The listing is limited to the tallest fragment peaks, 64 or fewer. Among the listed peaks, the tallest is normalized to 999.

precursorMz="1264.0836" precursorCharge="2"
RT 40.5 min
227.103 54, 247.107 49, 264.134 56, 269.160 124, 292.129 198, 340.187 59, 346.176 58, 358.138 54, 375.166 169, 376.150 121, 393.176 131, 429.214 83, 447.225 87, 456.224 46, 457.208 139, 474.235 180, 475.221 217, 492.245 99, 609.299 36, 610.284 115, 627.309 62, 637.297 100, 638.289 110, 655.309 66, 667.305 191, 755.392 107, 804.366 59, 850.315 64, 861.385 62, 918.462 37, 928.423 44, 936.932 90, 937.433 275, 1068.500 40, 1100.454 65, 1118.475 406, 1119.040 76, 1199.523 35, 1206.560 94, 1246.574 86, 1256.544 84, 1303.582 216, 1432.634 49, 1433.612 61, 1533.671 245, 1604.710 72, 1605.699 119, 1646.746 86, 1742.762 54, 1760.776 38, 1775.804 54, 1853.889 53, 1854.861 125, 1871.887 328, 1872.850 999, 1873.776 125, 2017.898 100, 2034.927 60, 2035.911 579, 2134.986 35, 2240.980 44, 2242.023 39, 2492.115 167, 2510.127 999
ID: QYTVYPEITEGKPC(+57.02)GHGPEDHI
Confidence in the match: confident, 99%
Modified residues: carbamidomethylation on C14
Chemical formula: C111H163N29O37S
Calculated mass: 2526.1485 Da
Mass error: +1.6 ppm
Bonds covered: 16 of 21
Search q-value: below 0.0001
From protein: tyrosinase (SMACR_01459, A0A8S8ZTB1)
Position in protein: 723-744
Organism: Sordaria macrospora
Marked peaks: 1872.850 y17+ | 2035.911 y18+ | 1118.475 y10+ | 1533.671 y14+ | 475.221 b4-NH3+ | 1303.582 y12+ | 292.129 b2+ | 667.305 y6+ | 474.235 b4-H2O+ | 375.166 b3-H2O+ | 393.176 b3+ | 1854.861 y17-H2O+ | 269.160 y2+ | 376.150 b3-NH3+ | 610.284 y5+ | 638.289 b5-NH3+ | 2017.898 y18-H2O+ | 637.297 b5-H2O+ | 492.245 b4+ | 1206.560 b10-H2O+ | 936.932 y17++ | 1246.574 y11+ | 1646.746 y15+ | 655.309 b5+ | 1100.454 y10-H2O+ | 861.385 y8+ | 804.366 y7+ | 340.187 int. PEI | 264.134 a2+ | 1775.804 y16+ | 227.103 int. PE | 1432.634 y13+ | 2240.980 b20-H2O+ | 928.423 y17-NH3++ | 2134.986 y19+

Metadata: Species sampled: Sordaria macrospora. The sample: strain: R19027 (wild type); genotype: wild type; genome: PRJNA391581; material: mycelium; time: 7 days; medium: BMM liquid medium; method: trypsin digestion, pH 8. The peptides result from digestion with trypsin.